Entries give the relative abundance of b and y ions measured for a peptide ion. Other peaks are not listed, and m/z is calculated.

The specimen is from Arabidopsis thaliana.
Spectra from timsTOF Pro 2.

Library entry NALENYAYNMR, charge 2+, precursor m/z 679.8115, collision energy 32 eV
583.2657; 100 <y4>
428.2140; 97 <b4>
654.3028; 79 <y5>
931.4091; 78 <y7>
1060.4517; 75 <y8>
1173.5358; 63 <y9>
420.2024; 50 <y3>
776.3574; 32 <b7>
817.3661; 10 <y6>

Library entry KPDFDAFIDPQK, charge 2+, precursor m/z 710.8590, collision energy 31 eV
818.4407; 100 <y7>
341.1819; 94 <b3>
1049.4939; 88 <b9>
372.2242; 82 <y3>
674.3144; 71 <b6>
1292.6157; 57 <y11>
934.4669; 42 <b8>
1146.5466; 20 <b10>

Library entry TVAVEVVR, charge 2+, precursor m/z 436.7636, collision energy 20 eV
672.4039; 100 <y6>
272.1605; 47 <b3>
502.2984; 30 <y4>
601.3668; 25 <y5>
373.2558; 20 <y3>
500.2715; 17 <b5>

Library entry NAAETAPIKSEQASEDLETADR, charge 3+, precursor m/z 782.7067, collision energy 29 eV
704.3574; 100 <y6>
518.2331; 91 <y9 2+>
764.3679; 85 <b15 2+>
556.7828; 84 <b11 2+>
620.8120; 77 <b12 2+>
878.4234; 76 <b17 2+>
1081.0164; 76 <y20 2+>
1045.4978; 75 <y19 2+>
1035.4589; 74 <y9>
980.9766; 65 <y18 2+>
617.7809; 63 <y11 2+>
656.3306; 62 <b13 2+>
993.4686; 62 <b19 2+>
553.7516; 62 <y10 2+>
558.2518; 60 <b6>
930.4527; 57 <y17 2+>
386.1670; 56 <b4>
462.2307; 53 <y4>
1106.4960; 49 <y10>
1311.6539; 49 <b13>
487.2147; 49 <b5>
983.5156; 48 <b10>
948.4269; 46 <y8>
894.9341; 41 <y16 2+>
591.2733; 40 <y5>
819.3843; 31 <y7>
1234.5546; 28 <y11>
768.3887; 25 <b8>
1240.6168; 24 <b12>
1112.5582; 20 <b11>

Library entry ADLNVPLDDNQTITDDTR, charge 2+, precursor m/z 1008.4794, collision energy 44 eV
513.2667; 100 <b5>
414.1983; 86 <b4>
506.2205; 77 <y4>
607.2682; 58 <y5>
1503.6921; 58 <y13>
610.3195; 54 <b6>
821.4000; 53 <y7>
1178.5284; 32 <y10>
276.1666; 18 <y2>

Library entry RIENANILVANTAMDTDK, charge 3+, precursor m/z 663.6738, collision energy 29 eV
406.2247; 100 <b7 2+>
1065.4882; 87 <y10>
698.3580; 76 <b6>
781.3397; 74 <y7>
512.3009; 69 <b9 2+>
680.2920; 51 <y6>
966.4197; 43 <y9>
811.4421; 39 <b7>
895.3826; 34 <y8>
924.5261; 32 <b8>

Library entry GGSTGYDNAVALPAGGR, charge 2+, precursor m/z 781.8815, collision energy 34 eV
638.2416; 100 <b7>
641.3729; 95 <y7>
740.4413; 75 <y8>
811.4785; 70 <y9>
457.2518; 64 <y5>
570.3358; 64 <y6>
1203.6117; 56 <y12>
925.5214; 30 <y10>
1106.5112; 29 <b12>
1260.6332; 21 <y13>